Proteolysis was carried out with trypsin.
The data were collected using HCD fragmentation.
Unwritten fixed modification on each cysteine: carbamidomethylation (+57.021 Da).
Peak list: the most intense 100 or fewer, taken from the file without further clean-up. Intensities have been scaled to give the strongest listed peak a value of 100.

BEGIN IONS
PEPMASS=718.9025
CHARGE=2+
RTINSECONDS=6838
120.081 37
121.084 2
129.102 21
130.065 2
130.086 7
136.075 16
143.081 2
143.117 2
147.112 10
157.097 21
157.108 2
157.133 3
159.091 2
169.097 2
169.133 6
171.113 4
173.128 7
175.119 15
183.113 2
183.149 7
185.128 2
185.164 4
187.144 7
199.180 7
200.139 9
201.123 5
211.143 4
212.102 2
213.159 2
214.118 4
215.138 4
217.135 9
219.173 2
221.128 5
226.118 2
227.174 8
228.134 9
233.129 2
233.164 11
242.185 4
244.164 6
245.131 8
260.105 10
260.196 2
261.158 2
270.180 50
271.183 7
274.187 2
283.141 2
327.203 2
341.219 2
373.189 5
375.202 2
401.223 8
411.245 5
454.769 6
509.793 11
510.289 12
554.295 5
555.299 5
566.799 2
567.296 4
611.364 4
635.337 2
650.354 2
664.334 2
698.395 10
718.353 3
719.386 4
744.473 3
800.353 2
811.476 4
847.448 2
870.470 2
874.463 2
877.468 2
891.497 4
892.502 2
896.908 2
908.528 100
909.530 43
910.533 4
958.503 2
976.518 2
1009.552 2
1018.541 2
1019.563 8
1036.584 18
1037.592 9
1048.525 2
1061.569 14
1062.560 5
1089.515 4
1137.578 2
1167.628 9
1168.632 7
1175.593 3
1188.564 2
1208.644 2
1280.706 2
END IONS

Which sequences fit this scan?
[+43.0058]-LLMQPLSSIHVR [99%]

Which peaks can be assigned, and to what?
[(129.10, "a(1)"), (157.10, "b(1)"), (157.11, "y(1)-18"), (173.13, "internal LS-28"), (175.12, "y(1)"), (183.11, "internal LS-18"), (183.15, "internal PL-28"), (201.12, "internal LS"), (211.14, "internal PL"), (217.14, "internal LM-28"), (226.12, "internal QP"), (242.19, "a(2)"), (245.13, "internal LM"), (260.11, "internal MQ"), (270.18, "b(2)"), (271.18, "b(2) 13C"), (274.19, "y(2)"), (373.19, "internal LMQ"), (401.22, "b(3)"), (411.25, "y(3)"), (454.77, "y(8)^2"), (509.79, "y(9)-18^2"), (510.29, "y(9)-17^2"), (611.36, "y(5)"), (698.40, "y(6)"), (811.48, "y(7)"), (891.50, "y(8)-17"), (892.50, "y(8)-17 13C"), (908.53, "y(8)"), (909.53, "y(8) 13C"), (910.53, "y(8) 13C2"), (1019.56, "y(9)-17"), (1036.58, "y(9)"), (1037.59, "y(9) 13C"), (1167.63, "y(10)"), (1168.63, "y(10) 13C"), (1280.71, "y(11)")]